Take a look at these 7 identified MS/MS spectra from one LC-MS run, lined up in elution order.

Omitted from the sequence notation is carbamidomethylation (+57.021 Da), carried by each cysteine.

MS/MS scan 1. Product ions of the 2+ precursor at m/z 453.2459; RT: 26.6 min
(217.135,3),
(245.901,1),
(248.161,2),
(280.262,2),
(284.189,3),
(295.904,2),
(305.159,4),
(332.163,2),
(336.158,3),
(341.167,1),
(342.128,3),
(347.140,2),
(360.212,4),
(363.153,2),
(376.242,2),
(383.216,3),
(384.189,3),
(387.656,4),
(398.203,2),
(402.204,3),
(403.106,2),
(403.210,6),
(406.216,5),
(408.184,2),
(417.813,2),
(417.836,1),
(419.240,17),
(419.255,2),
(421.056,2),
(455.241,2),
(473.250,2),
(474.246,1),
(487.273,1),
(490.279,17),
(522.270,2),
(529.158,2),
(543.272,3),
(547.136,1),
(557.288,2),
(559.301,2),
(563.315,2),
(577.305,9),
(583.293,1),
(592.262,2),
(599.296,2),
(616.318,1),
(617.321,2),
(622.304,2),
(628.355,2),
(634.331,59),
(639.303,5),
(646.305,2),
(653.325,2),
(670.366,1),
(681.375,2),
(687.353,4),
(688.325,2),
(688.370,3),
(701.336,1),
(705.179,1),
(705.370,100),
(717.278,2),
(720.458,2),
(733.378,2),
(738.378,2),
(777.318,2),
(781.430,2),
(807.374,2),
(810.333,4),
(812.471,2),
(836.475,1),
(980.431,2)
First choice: SLAGSAPFR (confidence 0.99)
Residues the ladder does not order: S1-L2, P7-R9
Peaks accounted for: y(7) 705.370, y(6) 634.331, y(3) 419.240, y(4) 490.279, y(5) 577.305, y(7)-H2O 687.353, y(2)-NH3 305.159, y(4)-NH3 473.250, y(5)-H2O 559.301, b(5)-H2O 398.203, y(6)-H2O 616.318

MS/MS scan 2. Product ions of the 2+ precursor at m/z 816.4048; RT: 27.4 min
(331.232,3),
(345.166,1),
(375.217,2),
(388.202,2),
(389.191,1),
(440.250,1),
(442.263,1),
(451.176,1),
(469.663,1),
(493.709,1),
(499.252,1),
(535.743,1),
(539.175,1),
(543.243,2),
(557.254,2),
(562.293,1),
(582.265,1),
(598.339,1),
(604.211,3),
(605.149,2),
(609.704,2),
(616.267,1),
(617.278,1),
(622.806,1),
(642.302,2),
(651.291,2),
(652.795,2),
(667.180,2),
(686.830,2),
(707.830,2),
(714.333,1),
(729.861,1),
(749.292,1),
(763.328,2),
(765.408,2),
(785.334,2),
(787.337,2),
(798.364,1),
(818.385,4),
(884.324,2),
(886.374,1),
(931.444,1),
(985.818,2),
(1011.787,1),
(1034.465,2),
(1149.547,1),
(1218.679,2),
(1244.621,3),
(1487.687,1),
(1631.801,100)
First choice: KMGAPLTDDGADEIAK (confidence 0.90)
Residues the ladder does not order: K1-M2, G3-A4, P5-L6, T7-D8, D9-E13, A15-K16
Peaks accounted for: precursor 1631.801, y(8) 818.385, y(12) 1244.621, y(3) 331.232, b(13)^2 651.291, b(4) 388.202, y(14)^2 686.830, b(14)^2 707.830, y(10) 1034.465, b(6) 598.339, y(12)^2 622.806, y(4)-H2O 442.263

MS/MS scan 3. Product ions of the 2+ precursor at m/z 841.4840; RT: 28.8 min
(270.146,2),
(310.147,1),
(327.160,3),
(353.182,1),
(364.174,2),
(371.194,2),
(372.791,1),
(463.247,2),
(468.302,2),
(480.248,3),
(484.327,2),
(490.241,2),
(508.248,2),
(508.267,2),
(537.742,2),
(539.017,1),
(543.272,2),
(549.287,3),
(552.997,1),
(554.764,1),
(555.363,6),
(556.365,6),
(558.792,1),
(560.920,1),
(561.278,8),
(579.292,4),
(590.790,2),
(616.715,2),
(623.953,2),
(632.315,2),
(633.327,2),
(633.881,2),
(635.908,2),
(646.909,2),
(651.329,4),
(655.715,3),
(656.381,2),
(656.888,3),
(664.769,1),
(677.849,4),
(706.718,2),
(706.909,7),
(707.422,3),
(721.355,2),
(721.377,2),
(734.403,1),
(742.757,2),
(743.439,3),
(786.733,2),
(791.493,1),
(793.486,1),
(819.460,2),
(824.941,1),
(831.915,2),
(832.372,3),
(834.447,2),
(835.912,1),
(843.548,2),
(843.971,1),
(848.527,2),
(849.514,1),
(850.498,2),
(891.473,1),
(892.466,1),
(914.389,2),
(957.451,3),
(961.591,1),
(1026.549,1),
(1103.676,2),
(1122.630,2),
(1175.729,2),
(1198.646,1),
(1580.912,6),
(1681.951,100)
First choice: TPATHAAALGHVAPLVR (confidence 0.99)
Residues the ladder does not order: P2-A3, H11-V12, P14-R17
Peaks accounted for: precursor 1681.951, b(6)-H2O 561.278, y(14)^2 706.909, y(5) 555.363, y(16) 1580.912, b(6) 579.292, y(13)^2 iso1 656.888, b(3) 270.146, y(11) 1103.676, b(5) 508.248, b(4) 371.194, b(5)-H2O 490.241, b(9) 834.447, y(13)^2 656.381, y(4) 484.327, b(7)-H2O 632.315, b(4)-H2O 353.182, y(7) 791.493, y(9) 961.591, b(10) 891.473, b(13) 1198.646

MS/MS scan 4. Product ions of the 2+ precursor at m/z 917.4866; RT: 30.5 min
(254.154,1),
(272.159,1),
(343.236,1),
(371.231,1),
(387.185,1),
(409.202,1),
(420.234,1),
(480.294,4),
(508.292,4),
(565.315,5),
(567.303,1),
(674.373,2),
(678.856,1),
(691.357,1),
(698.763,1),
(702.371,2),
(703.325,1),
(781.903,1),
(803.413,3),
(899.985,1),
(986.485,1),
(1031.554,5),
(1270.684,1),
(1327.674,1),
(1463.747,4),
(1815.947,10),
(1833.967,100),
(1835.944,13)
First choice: ATVVHGHTPVEEVFVGR (confidence 0.90)
Residues the ladder does not order: A1-V3, P9-V13, F14-R17
Peaks accounted for: precursor 1833.967, y(9) 1031.554, b(6) 565.315, y(13) 1463.747, b(5) 508.292, a(5) 480.294, b(8) 803.413, a(7) 674.373, b(7) 702.371, b(3)-H2O 254.154, y(14)^2 781.903, b(13)^2 678.856, a(4) 343.236, b(4) 371.231, b(3) 272.159

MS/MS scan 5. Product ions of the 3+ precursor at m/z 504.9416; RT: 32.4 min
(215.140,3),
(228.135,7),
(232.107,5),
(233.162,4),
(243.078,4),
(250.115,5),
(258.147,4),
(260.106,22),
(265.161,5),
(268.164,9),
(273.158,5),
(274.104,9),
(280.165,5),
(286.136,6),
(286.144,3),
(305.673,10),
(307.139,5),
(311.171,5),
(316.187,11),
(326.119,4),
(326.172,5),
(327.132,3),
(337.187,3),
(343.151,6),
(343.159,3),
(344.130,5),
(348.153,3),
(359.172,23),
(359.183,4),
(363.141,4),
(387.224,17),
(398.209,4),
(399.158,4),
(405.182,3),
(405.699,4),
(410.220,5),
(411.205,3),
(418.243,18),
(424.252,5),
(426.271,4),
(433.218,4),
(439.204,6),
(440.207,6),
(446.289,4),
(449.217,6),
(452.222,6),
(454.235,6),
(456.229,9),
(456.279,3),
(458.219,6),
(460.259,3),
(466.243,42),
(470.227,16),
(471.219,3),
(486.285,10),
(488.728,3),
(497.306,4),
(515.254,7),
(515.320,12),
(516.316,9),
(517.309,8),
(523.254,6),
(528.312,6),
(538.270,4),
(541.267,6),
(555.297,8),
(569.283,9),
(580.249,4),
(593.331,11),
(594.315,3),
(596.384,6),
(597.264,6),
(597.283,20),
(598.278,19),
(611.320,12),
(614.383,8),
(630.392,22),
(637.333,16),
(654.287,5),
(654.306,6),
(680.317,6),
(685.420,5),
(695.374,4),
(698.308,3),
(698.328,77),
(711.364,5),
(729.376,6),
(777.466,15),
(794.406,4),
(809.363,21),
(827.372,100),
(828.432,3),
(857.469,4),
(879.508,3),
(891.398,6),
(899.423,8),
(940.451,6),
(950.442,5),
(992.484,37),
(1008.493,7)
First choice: AVPVGEGAM[Oxidation]ASLIGPK (confidence 0.90)
Residues the ladder does not order: A1-P3, V4-G5, E6-M9, S11-K16
Peaks accounted for: b(3) 268.164, b(10) 899.423, y(6) 614.383, y(7) 685.420, b(5) 424.252

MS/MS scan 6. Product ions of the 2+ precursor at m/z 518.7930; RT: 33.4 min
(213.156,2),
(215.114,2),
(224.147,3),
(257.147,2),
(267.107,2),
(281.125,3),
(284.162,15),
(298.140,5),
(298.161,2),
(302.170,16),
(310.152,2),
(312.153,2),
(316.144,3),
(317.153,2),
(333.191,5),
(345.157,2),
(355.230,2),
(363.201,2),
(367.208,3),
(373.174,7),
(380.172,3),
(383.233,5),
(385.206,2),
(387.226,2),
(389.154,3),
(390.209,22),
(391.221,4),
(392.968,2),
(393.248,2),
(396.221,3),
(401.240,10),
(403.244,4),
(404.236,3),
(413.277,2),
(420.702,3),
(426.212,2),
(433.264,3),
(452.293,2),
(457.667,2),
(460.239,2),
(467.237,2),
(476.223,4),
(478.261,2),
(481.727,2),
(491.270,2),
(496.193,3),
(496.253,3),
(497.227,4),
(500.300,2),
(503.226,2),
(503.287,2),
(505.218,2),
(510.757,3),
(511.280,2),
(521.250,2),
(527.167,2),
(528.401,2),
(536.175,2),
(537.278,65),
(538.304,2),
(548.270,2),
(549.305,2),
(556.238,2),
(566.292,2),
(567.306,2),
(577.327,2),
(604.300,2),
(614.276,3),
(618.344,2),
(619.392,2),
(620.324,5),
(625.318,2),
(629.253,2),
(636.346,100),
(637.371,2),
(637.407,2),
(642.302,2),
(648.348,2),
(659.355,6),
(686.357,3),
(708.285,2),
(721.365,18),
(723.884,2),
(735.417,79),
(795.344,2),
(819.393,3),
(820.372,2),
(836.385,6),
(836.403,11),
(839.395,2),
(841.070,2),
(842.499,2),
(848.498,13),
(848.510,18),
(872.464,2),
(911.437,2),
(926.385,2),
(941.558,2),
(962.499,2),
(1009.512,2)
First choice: STIVVFGSAR (confidence 0.99)
Residues the ladder does not order: S1-T2, S8-R10
Peaks accounted for: y(6) 636.346, y(7) 735.417, y(5) 537.278, y(4) 390.209, b(3) 302.170, b(3)-H2O 284.162, y(8) 848.498, b(4) 401.240, b(4)-H2O 383.233, y(3) 333.191, TIVV internal 413.277, b(5) 500.300, y(6)-H2O 618.344

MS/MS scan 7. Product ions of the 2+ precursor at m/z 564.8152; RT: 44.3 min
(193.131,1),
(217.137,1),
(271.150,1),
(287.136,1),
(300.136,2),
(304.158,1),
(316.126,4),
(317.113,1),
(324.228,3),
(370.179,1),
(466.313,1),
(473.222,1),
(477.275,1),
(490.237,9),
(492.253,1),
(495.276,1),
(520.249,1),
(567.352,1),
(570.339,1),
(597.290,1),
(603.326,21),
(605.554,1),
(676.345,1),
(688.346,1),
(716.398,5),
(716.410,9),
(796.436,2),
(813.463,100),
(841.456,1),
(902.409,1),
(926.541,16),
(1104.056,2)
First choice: AMLPLLWER (confidence 0.99)
Residues the ladder does not order: A1-M2, E8-R9
Peaks accounted for: y(6) 813.463, y(4) 603.326, y(7) 926.541, y(3) 490.237, y(5) 716.410, WE internal 316.126, LPL internal 324.228, y(6)-NH3 796.436, y(3)-NH3 473.222, y(2)-NH3 287.136, y(2) 304.158

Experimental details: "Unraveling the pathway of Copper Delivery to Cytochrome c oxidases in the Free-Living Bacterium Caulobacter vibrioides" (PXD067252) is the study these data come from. Organism of origin: Caulobacter vibrioides NA1000. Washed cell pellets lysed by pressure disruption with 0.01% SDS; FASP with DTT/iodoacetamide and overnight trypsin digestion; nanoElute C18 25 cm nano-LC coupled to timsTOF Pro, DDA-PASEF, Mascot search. Sample details: strain: NA1000; material: whole cells. The proteins underwent trypsin digestion. MS/MS acquired on timsTOF Pro.